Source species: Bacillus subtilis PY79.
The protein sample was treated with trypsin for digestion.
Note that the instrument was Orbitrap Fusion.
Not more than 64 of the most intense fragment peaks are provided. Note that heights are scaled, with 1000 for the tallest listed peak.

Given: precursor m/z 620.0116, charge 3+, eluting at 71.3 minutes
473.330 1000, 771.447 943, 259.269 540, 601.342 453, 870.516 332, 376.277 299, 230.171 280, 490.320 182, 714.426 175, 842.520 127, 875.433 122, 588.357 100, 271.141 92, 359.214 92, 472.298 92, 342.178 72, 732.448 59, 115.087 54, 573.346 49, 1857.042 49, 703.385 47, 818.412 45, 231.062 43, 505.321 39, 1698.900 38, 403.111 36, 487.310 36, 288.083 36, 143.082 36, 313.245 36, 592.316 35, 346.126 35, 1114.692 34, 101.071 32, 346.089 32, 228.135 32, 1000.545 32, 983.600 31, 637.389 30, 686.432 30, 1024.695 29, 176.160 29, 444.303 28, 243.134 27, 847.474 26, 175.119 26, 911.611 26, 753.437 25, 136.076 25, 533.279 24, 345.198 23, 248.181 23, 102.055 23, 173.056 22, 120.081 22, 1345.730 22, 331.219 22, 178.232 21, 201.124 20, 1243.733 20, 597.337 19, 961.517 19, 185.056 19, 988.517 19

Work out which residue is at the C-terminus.
Lysine (K)

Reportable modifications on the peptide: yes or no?
Yes, specifically a TMT 6/10/11-plex tag on the N-terminus, deamidation on N9 and a TMT 6/10/11-plex tag on K13.

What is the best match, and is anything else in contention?
[TMT6plex]-EIEIGVLGN[Deamidated]DDPK[TMT6plex]
P(correct): 0.99

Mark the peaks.
Imm-E (102.055); internal-GN[Deamidated] (173.056); intact tag (230.171); internal-N[Deamidated]D (231.062); internal-IE (243.134); internal-GN[Deamidated]D (288.083); a1+ (331.219); internal-N[Deamidated]DD (346.089); b1+ (359.214); y1+ (376.277); internal-GN[Deamidated]DD (403.111); a2+ (444.303); b2+ (472.298); y2+ (473.330); a3+ (573.346); y3+ (588.357); b3+ (601.342); a4+ (686.432); y4+ (703.385); b4+ (714.426); b5-H2O+ (753.437); b5+ (771.447); y5+ (818.412); a6+ (842.520); b6+ (870.516); y6+ (875.433); b7+ (983.600); y7+ (988.517)

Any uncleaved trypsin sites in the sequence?
Missed sites: 0.